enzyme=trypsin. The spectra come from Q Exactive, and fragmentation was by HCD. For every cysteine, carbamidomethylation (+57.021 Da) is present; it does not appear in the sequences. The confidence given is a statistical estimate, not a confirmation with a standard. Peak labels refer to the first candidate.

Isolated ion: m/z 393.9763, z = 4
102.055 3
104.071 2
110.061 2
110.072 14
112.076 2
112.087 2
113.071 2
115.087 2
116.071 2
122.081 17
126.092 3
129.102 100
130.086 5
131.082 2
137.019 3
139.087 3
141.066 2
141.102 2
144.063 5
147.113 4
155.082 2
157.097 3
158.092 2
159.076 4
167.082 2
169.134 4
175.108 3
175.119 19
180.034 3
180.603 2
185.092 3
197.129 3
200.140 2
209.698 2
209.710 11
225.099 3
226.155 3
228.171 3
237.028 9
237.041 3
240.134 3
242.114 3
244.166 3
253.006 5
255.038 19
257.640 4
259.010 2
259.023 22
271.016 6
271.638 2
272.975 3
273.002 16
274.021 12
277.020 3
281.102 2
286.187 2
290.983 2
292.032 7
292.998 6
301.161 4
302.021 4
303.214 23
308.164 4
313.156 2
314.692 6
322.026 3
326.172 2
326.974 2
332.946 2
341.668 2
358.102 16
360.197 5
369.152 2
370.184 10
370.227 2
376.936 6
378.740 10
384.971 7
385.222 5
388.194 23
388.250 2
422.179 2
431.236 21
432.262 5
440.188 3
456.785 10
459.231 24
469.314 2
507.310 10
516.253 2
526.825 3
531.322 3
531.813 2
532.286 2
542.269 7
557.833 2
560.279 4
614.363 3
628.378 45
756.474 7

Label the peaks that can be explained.
y1+ +R (175.119) | y2+ +K (303.214) | y4+ +VE (531.322) | y5+ +P (628.378) | y5++ (314.692) | y6+ +K (756.474) | y6++ (378.740) | y8++ +GV (456.785) | y9++ +T (507.310) | y10++ +T (557.833) | b3+ +RSG (301.161) | b4+ +S (388.194) | b5+ +A (459.231) | b6+ +T (560.279) | y1-NH3+ (158.092) | y2-NH3+ (286.187) | y6-NH3++ (370.227) | b4-H2O+ (370.184) | b6-H2O+ (542.269) | b6-H2O++ (271.638) | a4+ (360.197) | a5+ (431.236) | a6+ (532.286) | internal-PVE (326.172) | imm E (102.055) | imm R-NH3 (112.087)

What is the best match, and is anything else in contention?
- RSGSATTGVKPVEKR (99%)

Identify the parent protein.
Hyaluronan/mRNA-binding protein domain-containing protein (BOX15_Mlig004654g3, A0A267DJ26), residues 404 to 418 (shared; other genes: 5).

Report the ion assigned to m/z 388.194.
The peak at m/z 388.194 is the ion b4+, which here means the first 4 residues (RSGS), charge 1+.